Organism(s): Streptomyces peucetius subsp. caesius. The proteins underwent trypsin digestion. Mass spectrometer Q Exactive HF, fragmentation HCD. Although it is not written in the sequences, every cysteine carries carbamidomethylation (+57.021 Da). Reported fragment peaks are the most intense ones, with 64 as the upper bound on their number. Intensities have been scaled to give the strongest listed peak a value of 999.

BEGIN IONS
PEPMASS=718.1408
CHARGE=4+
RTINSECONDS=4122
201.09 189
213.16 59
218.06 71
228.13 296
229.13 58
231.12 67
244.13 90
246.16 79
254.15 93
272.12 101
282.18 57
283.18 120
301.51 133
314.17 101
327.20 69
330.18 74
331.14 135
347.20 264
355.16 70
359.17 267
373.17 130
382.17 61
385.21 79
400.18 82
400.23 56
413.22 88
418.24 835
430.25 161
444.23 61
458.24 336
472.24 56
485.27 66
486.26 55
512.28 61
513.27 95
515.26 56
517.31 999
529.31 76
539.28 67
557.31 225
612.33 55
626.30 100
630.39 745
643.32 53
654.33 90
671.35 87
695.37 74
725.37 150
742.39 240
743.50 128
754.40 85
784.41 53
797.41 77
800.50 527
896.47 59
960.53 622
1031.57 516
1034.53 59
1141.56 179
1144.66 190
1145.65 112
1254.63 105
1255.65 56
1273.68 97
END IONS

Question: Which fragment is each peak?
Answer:
517.31  y5
418.24  y4
630.39  y6
960.53  y9
800.50  y8
1031.57  y10
458.24  b5
228.13  b3
359.17  b4
347.20  y3
742.39  b8
557.31  b6
1144.66  y11
201.09  internal AE
1141.56  b12
725.37  b8-17
331.14  internal CGL
373.17  internal TAAE
314.17  internal AEL
272.12  internal AAE
513.27  internal PTSNI
244.13  internal TAA
654.33  b7-17
671.35  b7
400.18  internal PTSN
246.16  y2
330.18  y3-17
218.06  internal CG
327.20  internal NIV
231.12  internal VM
444.23  internal MVVN
213.16  internal IV
229.13  y2-17
400.23  y4-18
612.33  internal PTSNIV

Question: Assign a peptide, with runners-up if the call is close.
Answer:
* AGVMVVNAPTSNIVTAAELACGLLVATAR (99%)